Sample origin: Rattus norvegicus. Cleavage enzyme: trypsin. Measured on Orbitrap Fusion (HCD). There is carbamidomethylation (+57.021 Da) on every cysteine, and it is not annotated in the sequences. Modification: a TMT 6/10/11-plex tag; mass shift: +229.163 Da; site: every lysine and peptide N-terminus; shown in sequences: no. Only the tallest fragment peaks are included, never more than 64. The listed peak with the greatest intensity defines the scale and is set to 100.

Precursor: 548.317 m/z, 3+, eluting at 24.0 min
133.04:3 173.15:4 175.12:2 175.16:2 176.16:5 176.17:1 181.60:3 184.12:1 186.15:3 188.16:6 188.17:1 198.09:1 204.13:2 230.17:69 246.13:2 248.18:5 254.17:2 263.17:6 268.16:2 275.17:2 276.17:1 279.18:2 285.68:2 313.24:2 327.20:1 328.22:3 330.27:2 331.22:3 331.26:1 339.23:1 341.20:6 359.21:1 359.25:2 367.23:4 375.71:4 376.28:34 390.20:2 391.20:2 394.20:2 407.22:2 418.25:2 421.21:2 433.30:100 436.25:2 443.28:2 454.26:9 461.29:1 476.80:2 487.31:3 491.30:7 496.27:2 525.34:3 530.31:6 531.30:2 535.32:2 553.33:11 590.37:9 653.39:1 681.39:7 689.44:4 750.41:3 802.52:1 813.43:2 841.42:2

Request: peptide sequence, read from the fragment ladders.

Precursor at m/z 548.317 and 3+, hence neutral mass 1641.929 Da.

y series, C-terminal end first, starting from the mass of water plus a proton (19.018):
y1 376.28: +357.26 = K(+229.16)
y2 491.30: +115.02 = D
y3 590.37: +99.07 = V
y4 689.44: +99.07 = V
y5 802.52: +113.08 = L/I
From the end of the y ladder to the whole peptide (MH+): 840.42 = a stretch that the mass alone does not identify

b series, N-terminal residue first, counted from a proton (1.007):
b1 367.23: +366.22 = H with the terminal +229.16
b2 454.26: +87.03 = S
b3 553.33: +99.07 = V
b4 681.39: +128.06 = Q
b5 841.42: +160.03 = C(+57.02)

Sequence matched: HSVQCLVVDK (theoretical mass 1641.928 Da). The mass differences alone cannot distinguish L from I.

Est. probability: 0.99
Peak identities:
imm. C(cam): 133.04
b1++: 184.12
cleaved tag: 230.17
b3-H2O++: 268.16
a1: 339.23
b4++: 341.20
y1-NH3: 359.25
b1: 367.23
y1: 376.28
b5++: 421.21
b2-H2O: 436.25
b2: 454.26
y2: 491.30
a3: 525.34
b3-H2O: 535.32
b3: 553.33
y3: 590.37
a4: 653.39
b4: 681.39
y4: 689.44
y5: 802.52
a5: 813.43
b5: 841.42